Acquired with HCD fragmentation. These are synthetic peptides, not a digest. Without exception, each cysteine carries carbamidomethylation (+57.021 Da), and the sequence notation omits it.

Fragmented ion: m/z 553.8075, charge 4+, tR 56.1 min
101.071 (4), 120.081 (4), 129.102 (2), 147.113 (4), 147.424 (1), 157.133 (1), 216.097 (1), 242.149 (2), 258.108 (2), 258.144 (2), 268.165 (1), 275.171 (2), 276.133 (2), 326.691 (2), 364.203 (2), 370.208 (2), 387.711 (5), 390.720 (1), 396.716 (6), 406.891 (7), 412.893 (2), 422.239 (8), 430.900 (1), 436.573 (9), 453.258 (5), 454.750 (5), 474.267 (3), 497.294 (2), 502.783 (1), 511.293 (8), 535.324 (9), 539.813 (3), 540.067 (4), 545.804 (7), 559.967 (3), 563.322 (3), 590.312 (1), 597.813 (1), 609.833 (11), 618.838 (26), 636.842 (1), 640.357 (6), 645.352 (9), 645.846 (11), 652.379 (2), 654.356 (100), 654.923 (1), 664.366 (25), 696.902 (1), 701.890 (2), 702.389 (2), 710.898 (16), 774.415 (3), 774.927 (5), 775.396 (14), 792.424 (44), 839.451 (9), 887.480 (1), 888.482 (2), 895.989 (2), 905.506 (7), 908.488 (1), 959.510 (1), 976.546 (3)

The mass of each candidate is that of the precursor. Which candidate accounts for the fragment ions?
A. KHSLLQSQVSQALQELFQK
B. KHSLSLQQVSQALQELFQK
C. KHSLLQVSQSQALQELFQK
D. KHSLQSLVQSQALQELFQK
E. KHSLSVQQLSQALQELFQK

Option: E; peptide: KHSLSVQQLSQALQELFQK. For the b and y ions, the match counts are 24 for A, 24 for B, 23 for C, 23 for D and 28 for E.

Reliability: 0.99
Explained peaks: 147.113 y1 +K | 275.171 y2 +Q | 422.239 y3 +F | 535.324 y4 +L | 268.165 y4^2 | 664.366 y5 +E | 792.424 y6 +Q | 396.716 y6^2 | 905.506 y7 +L | 453.258 y7^2 | 976.546 y8 +A | 652.379 b6 | 326.691 b6^2 | 390.720 b7^2 +Q | 908.488 b8 +Q | 454.750 b8^2 | 511.293 b9^2 +L | 370.208 b10^3 +S | 618.838 b11^2 +Q | 412.893 b11^3 | 654.356 b12^2 +A | 436.573 b12^3 | 710.898 b13^2 +L | 474.267 b13^3 | 774.927 b14^2 +Q | 839.451 b15^2 +E | 559.967 b15^3 | 895.989 b16^2 +L | 129.102 y1-18 | 258.144 y2-17 | 774.415 y6-18 | 775.396 y6-17 | 387.711 y6-18^2 | 888.482 y7-17 | 959.510 y8-17 | 502.783 b9-17^2 | 545.804 b10-18^2 | 609.833 b11-18^2 | 645.352 b12-18^2 | 645.846 b12-17^2 | 701.890 b13-18^2 | 702.389 b13-17^2 | 887.480 b16-17^2 | 216.097 int SQ | 242.149 int QL | 258.108 int QE | 276.133 int FQ | 101.071 immonium Q | 120.081 immonium F